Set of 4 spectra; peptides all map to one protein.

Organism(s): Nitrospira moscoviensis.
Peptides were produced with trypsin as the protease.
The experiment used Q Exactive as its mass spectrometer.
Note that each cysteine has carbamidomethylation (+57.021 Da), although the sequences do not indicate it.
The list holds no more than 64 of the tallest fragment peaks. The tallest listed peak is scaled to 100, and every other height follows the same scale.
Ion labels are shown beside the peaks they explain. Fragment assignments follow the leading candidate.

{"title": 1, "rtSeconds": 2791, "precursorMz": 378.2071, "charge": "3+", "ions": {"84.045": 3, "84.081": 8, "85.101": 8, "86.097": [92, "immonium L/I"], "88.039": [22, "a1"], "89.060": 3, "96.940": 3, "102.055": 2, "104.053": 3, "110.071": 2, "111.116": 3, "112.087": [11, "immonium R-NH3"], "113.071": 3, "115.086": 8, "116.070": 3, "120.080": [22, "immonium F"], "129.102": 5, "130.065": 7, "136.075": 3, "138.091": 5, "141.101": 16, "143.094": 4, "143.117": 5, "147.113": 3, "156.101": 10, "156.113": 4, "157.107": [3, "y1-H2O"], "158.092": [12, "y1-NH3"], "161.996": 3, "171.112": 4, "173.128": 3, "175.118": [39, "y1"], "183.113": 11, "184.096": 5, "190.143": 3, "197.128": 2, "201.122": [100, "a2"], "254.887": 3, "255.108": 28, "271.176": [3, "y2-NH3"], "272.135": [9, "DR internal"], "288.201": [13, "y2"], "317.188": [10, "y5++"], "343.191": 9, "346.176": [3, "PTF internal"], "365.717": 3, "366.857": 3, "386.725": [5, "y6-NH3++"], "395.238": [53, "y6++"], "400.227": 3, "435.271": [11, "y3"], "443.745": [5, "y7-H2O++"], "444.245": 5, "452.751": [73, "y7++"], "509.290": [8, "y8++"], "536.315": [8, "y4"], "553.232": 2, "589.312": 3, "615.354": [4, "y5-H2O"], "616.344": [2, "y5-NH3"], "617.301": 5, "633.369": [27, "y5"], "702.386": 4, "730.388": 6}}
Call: DLDRPTFLR (prob. 99%)

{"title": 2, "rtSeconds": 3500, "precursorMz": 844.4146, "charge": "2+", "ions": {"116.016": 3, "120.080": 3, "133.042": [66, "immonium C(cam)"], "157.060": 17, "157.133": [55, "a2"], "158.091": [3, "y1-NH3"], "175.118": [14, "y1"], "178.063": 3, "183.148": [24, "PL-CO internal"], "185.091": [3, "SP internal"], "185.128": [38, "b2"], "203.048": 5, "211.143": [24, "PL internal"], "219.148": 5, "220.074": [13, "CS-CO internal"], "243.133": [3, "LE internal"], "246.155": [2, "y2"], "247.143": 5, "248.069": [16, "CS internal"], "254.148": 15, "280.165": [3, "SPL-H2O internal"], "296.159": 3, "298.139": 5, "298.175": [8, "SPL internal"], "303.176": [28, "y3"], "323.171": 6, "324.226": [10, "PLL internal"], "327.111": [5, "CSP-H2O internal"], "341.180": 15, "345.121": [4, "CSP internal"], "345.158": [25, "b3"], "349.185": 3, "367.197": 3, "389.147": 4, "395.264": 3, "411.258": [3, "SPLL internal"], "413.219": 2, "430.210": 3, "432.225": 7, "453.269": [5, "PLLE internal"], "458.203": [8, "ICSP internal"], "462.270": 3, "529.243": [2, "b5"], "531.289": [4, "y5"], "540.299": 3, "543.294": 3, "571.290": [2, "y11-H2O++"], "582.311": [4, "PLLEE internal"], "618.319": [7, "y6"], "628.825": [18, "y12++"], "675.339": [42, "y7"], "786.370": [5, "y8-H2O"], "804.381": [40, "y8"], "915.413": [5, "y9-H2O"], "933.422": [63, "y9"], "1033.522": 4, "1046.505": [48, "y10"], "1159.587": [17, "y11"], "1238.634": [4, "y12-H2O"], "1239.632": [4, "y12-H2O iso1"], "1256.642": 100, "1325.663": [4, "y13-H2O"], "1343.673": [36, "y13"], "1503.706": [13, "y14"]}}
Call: AICSPLLEEGSVEGAR (prob. 99%)

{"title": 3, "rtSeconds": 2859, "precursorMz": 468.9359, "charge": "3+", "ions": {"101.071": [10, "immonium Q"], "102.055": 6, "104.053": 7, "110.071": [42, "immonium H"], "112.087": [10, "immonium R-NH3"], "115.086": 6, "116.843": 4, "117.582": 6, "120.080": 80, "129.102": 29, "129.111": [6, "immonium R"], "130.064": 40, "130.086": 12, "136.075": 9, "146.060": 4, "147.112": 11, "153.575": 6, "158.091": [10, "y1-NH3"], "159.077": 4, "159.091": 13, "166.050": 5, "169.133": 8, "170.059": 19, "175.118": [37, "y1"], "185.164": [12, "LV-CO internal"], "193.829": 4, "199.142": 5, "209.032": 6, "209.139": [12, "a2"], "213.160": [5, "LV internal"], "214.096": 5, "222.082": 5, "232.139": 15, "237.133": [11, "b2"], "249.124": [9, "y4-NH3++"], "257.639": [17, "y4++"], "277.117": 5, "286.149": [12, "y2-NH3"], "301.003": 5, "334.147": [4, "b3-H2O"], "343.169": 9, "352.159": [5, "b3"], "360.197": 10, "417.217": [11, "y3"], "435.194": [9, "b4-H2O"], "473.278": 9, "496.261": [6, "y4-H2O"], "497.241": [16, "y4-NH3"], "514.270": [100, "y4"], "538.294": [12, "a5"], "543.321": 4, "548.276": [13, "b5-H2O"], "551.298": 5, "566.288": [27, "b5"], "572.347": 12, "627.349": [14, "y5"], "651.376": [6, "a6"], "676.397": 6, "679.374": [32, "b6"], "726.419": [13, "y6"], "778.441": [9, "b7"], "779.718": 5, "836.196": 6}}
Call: HVDTLLVIPNQR (prob. 99%)

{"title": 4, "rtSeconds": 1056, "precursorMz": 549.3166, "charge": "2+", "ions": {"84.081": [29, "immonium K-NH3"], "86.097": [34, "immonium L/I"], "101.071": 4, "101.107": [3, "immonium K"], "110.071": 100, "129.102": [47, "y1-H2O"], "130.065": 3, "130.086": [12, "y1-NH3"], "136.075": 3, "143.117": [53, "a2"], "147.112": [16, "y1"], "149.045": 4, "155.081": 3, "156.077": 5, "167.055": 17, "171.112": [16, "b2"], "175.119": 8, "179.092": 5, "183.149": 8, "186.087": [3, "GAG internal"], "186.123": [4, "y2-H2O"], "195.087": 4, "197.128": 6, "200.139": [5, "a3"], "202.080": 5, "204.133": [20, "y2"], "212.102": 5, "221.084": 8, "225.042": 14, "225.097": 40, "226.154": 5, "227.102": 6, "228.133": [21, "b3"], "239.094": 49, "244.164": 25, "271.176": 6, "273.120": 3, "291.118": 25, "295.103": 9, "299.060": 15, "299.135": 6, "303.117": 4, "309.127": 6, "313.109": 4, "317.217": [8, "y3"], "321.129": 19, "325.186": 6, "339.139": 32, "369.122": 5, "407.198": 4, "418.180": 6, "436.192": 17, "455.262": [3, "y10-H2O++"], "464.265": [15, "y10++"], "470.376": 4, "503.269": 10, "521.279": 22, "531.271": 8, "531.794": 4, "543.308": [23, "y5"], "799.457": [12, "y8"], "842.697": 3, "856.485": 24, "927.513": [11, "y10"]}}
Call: GLGAGAKPEIGK (prob. 99%)

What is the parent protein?
Cell division protein FtsZ (ftsZ, A0A0K2G883).

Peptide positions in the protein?
GLGAGAKPEIGK (68-79), HVDTLLVIPNQR (157-168), AICSPLLEEGSVEGAR (244-259), DLDRPTFLR (360-368).

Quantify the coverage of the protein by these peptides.
Residues covered: 49; residues in the protein: 399; coverage: 12%.